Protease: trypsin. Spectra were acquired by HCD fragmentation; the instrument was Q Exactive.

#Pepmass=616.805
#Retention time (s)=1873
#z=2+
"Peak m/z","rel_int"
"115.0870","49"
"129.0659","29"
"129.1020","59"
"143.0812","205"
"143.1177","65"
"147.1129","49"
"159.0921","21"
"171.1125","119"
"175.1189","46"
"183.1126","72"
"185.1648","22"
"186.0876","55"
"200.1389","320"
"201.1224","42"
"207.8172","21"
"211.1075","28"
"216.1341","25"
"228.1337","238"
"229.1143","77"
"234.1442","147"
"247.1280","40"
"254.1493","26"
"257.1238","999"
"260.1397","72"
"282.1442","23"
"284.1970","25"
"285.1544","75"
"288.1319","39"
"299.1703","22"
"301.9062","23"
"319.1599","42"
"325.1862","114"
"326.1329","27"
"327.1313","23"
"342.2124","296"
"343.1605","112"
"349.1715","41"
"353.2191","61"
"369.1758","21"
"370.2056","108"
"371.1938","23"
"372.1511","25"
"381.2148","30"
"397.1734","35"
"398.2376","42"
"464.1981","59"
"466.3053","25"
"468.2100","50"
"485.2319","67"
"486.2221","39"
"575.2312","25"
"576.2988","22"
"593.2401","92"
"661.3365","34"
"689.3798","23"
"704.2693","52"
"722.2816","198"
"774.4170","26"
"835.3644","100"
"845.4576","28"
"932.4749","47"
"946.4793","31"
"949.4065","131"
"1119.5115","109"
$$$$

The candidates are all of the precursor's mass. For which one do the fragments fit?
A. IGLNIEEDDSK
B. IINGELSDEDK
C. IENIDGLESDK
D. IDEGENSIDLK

The answer is A, IGLNIEEDDSK.

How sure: confident
Ion assignments: 722.2816: y6, 234.1442: y2, 949.4065: y8, 171.1125: b2, 1119.5115: y10, 835.3644: y7, 593.2401: y5, 285.1544: internal GLN, 143.1177: a2, 129.1020: y1-H2O, 464.1981: y4, 704.2693: y6-H2O, 147.1129: y1, 398.2376: b4, 349.1715: y3, 486.2221: internal NIEE, 381.2148: b4-NH3, 284.1970: b3, 216.1341: y2-H2O, 575.2312: y5-H2O